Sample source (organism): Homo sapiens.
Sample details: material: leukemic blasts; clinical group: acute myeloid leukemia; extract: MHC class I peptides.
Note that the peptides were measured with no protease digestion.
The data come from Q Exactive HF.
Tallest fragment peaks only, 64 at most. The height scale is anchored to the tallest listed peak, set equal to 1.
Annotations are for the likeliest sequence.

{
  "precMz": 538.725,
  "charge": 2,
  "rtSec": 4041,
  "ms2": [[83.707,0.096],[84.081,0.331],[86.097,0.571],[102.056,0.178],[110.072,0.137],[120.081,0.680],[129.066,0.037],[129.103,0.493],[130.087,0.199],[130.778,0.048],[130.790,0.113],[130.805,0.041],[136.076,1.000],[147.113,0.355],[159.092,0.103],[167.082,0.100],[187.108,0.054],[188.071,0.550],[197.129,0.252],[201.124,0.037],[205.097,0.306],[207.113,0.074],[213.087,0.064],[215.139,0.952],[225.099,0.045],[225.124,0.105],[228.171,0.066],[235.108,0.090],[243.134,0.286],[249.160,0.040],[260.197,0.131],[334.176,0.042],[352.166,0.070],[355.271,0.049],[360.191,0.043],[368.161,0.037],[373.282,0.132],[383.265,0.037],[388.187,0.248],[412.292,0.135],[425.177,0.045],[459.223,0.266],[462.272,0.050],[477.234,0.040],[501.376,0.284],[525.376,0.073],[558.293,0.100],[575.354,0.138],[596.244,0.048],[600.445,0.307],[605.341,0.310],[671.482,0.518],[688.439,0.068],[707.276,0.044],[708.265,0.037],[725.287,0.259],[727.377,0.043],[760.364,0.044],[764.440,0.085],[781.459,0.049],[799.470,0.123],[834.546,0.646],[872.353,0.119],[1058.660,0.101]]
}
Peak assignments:
| m/z | ion |
|---|---|
| 120.081 | Imm-F |
| 205.097 | y1 |
| 725.287 | b7 |
| 102.056 | Imm-E |
| 110.072 | Imm-H |
| 872.353 | b8 |
| 159.092 | Imm-W |
| 352.166 | y2 |
| 596.244 | b6 |
| 225.099 | b2 |
| 425.177 | b4 |
| 707.276 | b7-H2O |
| 708.265 | b7-NH3 |
Match: HSAEGNEFW
Match confidence: 99%
Mods: none
Calculated mass: 1075.4359 Da
Matched intensity: 17%
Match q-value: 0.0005
Protein match: Calpain-1 catalytic subunit (CAPN1, P07384)
Protein positions: 179-187
Organism: Homo sapiens
Residues whose order the peaks leave open: H1-S2, A3-E4, G5-N6
Probable second peptide in the scan: ELYAVKILK, charge 2, m/z 538.84; its peaks: y1 147.113, b2 243.134, y2 260.197, y3 373.282, b4 477.234, y4 501.376, y5 600.445, y6 671.482, y7 834.546